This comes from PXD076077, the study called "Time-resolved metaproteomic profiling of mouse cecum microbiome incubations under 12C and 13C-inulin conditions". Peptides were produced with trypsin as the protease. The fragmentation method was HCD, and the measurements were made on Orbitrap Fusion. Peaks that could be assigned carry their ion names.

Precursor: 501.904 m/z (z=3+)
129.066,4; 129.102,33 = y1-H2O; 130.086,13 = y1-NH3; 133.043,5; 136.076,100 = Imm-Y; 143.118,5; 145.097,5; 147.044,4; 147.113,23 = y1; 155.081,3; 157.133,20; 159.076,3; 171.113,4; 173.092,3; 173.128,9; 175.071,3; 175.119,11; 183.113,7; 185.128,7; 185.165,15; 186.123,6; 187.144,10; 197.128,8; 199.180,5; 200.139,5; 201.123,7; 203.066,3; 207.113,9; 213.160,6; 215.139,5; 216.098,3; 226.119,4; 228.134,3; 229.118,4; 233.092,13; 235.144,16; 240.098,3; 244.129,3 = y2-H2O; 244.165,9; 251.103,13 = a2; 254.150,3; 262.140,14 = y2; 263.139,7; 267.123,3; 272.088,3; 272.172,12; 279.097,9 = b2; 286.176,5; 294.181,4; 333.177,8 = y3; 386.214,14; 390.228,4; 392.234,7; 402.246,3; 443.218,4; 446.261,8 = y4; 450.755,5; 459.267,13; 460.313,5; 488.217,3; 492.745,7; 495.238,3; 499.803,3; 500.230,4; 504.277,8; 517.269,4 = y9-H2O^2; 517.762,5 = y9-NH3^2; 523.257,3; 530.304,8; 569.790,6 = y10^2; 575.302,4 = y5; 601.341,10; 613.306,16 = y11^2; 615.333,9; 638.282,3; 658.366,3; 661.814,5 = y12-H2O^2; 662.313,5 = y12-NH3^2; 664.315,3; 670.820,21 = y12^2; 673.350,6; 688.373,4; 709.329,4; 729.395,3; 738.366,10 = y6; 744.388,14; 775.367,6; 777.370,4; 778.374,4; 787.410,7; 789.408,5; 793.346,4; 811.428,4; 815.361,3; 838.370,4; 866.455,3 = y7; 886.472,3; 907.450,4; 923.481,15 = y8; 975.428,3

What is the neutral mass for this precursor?
1502.690 Da, obtained as 3 × (m/z − 1.00728).

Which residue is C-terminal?
Lysine, i.e. K.

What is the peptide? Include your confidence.
1. YDSSQGKYELADK - very strong, 99%

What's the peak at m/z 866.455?
m/z 866.455 is y7: the last 7 residues (KYELADK), charge 1+.